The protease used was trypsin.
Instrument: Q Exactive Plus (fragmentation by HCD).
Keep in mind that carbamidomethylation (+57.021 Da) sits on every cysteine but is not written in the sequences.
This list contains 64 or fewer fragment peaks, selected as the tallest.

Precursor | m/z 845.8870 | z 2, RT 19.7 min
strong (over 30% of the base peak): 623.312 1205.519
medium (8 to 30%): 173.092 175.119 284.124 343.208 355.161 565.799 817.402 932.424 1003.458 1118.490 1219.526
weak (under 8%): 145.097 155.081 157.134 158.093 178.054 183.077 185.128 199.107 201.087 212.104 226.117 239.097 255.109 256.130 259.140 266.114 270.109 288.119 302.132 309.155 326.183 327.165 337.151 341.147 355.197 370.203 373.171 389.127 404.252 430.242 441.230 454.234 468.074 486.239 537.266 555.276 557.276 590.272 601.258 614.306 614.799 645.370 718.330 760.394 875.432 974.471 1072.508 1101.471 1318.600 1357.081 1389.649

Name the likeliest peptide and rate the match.
EATALSDADVQCSPAR (99%)

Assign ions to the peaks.
157.13	internal AL-CO
158.09	y1-NH3
173.09	a2
175.12	y1
183.08	b2-H2O
185.13	internal AL
201.09	b2
256.13	internal SPA
284.12	b3-H2O
302.13	b3
326.18	y3-NH3
343.21	y3
355.16	b4-H2O
373.17	b4
389.13	internal SDAD
430.24	y4
555.28	b6-H2O
590.27	y5
718.33	y6
817.40	y7
932.42	y8
1003.46	y9
1101.47	y10-NH3
1118.49	y10
1205.52	y11
1318.60	y12
1389.65	y13